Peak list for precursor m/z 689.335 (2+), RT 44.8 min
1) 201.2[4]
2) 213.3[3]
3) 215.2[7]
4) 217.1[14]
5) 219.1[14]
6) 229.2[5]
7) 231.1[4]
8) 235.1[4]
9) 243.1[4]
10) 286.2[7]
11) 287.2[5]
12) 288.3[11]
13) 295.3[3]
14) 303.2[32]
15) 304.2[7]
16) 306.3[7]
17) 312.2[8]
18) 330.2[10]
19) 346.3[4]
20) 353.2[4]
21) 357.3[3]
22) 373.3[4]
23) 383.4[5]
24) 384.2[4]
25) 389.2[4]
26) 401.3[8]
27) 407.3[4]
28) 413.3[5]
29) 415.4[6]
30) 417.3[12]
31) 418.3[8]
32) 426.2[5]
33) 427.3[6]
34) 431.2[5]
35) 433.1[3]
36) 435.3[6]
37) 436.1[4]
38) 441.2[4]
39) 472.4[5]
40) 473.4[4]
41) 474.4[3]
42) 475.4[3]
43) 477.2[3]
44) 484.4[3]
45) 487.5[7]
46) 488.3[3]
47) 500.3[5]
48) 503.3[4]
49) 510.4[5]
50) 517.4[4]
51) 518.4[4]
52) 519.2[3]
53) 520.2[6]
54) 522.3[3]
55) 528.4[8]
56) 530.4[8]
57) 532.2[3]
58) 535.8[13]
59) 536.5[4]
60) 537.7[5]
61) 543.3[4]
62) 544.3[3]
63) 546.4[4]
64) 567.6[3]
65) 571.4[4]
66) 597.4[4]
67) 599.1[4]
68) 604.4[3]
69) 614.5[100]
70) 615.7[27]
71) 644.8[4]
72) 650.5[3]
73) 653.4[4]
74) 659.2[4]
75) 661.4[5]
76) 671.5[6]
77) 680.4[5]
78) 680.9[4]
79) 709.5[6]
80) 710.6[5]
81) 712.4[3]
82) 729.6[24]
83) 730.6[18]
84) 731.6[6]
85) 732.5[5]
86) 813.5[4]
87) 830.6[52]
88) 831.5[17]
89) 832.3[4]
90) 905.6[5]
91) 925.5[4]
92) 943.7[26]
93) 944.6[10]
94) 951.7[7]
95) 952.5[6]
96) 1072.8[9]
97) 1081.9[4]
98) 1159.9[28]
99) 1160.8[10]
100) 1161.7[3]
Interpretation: AFSELTDPVDQR - very high
Modified residues: none
Bonds covered: 8 of 11
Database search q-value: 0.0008
Precursor neutral mass: 1376.655 Da
Specificity: one end was not made by the enzyme
Annotated peaks:
| m/z | ion |
|---|---|
| 219.1 | b2 |
| 288.3 | b3-H2O |
| 303.2 | y2 |
| 306.3 | b3 |
| 417.3 | b4-H2O |
| 435.3 | b4 |
| 517.4 | y4 |
| 530.4 | b5-H2O |
| 614.5 | y5 |
| 729.6 | y6 |
| 813.5 | y7-NH3 |
| 830.6 | y7 |
| 831.5 | y7 13C |
| 943.7 | y8 |
| 944.6 | y8 13C |
| 1072.8 | y9 |
| 1159.9 | y10 |
| 1160.8 | y10 13C |

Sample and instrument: Biological source: Arabidopsis thaliana. Recorded for this sample: genotype: DCS4 overexpression (Flag tag); treatment: immunoprecipitation bait DCS4 (Flag tag). Digestion of the proteins employed trypsin. MS2 spectra: HCD, acquired on Orbitrap Fusion. Low-resolution MS/MS; allow 0.5 m/z on fragment masses.